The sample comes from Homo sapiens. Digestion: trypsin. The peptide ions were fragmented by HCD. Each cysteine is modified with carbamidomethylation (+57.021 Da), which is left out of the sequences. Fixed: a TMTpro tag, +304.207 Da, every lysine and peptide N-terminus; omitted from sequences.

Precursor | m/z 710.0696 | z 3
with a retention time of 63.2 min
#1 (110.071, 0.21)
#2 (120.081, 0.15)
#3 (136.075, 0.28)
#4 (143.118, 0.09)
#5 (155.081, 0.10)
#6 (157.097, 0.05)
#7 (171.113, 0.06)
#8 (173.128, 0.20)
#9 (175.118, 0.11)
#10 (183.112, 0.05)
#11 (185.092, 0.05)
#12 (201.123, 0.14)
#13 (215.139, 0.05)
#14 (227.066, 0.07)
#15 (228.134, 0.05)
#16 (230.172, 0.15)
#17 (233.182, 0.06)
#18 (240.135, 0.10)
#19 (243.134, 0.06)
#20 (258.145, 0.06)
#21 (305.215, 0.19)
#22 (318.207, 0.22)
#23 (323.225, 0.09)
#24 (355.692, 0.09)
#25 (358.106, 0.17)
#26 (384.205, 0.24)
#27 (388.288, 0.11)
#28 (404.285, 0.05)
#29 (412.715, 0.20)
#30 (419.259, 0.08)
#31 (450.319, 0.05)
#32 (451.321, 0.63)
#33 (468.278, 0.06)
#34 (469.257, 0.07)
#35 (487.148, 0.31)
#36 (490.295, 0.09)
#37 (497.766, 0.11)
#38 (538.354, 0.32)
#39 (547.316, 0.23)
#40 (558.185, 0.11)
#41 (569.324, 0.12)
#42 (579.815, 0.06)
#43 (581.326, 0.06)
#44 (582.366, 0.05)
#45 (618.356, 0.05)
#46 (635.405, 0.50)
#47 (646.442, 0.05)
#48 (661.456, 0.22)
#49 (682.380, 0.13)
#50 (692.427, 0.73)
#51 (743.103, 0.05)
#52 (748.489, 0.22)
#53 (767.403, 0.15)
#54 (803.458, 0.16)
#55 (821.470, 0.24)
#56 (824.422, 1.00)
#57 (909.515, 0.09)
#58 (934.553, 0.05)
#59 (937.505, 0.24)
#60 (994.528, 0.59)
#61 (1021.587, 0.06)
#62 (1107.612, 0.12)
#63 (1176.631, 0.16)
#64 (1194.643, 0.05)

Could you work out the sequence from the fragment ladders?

Precursor at m/z 710.0696 and 3+, hence neutral mass 2127.187 Da.

Series: y; read from: C-terminus; start: water plus a proton (19.018):
y1 451.321: +432.303 = K(+304.21)
y2 538.354: +87.033 = S
y3 635.405: +97.051 = P
y4 692.427: +57.022 = G
y5 821.470: +129.043 = E
y6 934.553: +113.083 = L/I
y7 1021.587: +87.034 = S
Spacing between the final y ion and MH+: 1106.61 = residues not identified by this step

b ions read from the N-terminal end; the starting point is a proton (1.007):
b1 419.259: +418.252 = N with the terminal +304.21
b2 490.295: +71.036 = A
b3 547.316: +57.021 = G
b5 767.403: +220.087 = a gap consistent with G + Y
b6 824.422: +57.019 = G
b7 937.505: +113.083 = L/I
b8 994.528: +57.023 = G
b9 1107.612: +113.084 = L/I
b10 1194.643: +87.031 = S

Sequence with mass gaps: NAG{220.087}GLGLSLEGPSK. L is written for L/I.

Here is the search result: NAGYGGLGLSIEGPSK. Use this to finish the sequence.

Gap 220.087 -> YG (220.085)
Whole peptide: calculated 2127.182 Da, measured 2127.187.

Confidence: 99%
Explained peaks: 136.075 Imm-Y, 143.118 internal GL-CO, 155.081 internal GP, 157.097 internal PS-CO, 171.113 internal GL, 173.128 internal LS-CO, 183.112 internal LS-H2O, 185.092 internal PS, 201.123 internal LS, 215.139 internal IE-CO, 228.134 internal GGL, 240.135 internal GLS-H2O, 243.134 internal IE, 258.145 internal GLS, 305.215 cleaved tag, 318.207 y3++, 419.259 b1, 451.321 y1, 490.295 b2, 538.354 y2, 547.316 b3, 635.405 y3, 692.427 y4, 767.403 b5, 803.458 y5-H2O, 821.470 y5, 824.422 b6, 909.515 a7, 934.553 y6, 937.505 b7, 994.528 b8, 1021.587 y7, 1107.612 b9, 1176.631 b10-H2O, 1194.643 b10